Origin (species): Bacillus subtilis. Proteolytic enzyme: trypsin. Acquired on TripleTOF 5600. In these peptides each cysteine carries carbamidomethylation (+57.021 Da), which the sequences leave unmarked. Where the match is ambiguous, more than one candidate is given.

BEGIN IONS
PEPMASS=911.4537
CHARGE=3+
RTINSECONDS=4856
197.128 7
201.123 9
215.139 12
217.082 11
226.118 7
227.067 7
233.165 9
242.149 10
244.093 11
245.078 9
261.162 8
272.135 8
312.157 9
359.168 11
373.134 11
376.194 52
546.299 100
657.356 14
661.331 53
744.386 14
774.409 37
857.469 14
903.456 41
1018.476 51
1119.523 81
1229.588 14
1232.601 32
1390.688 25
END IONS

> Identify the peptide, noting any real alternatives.
KATDLQSIQDEISALTDEIDGISNR (confident)

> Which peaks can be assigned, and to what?
546.299: y5 | 1119.523: y10 | 661.331: y6 | 376.194: y3 | 1018.476: y9 | 903.456: y8 | 774.409: y7 | 1232.601: y11 | 1390.688: y13 | 744.386: b7 | 657.356: b6 | 857.469: b8 | 1229.588: b11 | 215.139: internal-LT | 373.134: internal-QDE | 359.168: y3-NH3 | 217.082: internal-TD | 244.093: internal-QD | 242.149: internal-LQ | 201.123: internal-SI | 245.078: internal-DE | 272.135: y2-NH3 | 197.128: internal-LT-H2O | 227.067: internal-DE-H2O

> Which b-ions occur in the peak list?
b6, b7, b8 and b11.